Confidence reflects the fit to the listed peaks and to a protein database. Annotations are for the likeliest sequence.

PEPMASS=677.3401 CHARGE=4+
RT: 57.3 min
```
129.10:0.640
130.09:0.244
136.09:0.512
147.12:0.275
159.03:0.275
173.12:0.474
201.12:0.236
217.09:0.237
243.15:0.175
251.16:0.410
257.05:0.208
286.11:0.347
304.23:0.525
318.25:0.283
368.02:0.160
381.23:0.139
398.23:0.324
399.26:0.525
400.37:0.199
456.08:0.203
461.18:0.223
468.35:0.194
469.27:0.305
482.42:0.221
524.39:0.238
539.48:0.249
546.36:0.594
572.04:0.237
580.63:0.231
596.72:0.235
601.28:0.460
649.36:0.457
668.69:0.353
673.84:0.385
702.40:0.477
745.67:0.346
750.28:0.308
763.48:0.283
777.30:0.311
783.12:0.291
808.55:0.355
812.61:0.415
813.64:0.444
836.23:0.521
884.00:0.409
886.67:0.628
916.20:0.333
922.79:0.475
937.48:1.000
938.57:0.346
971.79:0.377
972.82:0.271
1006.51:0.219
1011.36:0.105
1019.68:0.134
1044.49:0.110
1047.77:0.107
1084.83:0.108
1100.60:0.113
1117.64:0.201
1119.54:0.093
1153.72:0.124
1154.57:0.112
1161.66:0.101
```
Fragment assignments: 147.12 y_1, 468.35 y_4, 539.48 y_5, 702.40 y_6, 750.28 y_13^2+, 836.23 y_15^2+, 886.67 y_16^2+, 971.79 y_18^2+, 1117.64 y_20^2+, 745.67 y_20^3+, 257.05 b_2, 1084.83 b_19^2+, 201.12 y_2-NH3, 456.08 b_4-NH3, 129.10 y_1-H2O or b_2^2+, 136.09 imm(Y)
Match: QQSEYEGLTGDLKAEQNIYAHLAK (confidence 0.90)
Modified residues: none; Calculated monoisotopic mass: 2705.3297 Da; Bonds covered: 10 of 23; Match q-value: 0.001; Order not shown by the fragments: S3-E4, Y5-E6, G7-L8, G10-D11, L12-I18, H21-A23

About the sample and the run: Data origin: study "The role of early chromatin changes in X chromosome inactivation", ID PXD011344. Organism: Mus musculus. Experimental condition: strain: TX1072 female embryonic stem cell line or derived clone; material: embryonic stem cell nuclear extract; extract: anti-FLAG immunoprecipitation, on-bead digest. Proteins were subjected to digestion with trypsin. Instrument: Orbitrap Fusion, HCD. Low-resolution MS/MS; allow 0.5 m/z on fragment masses.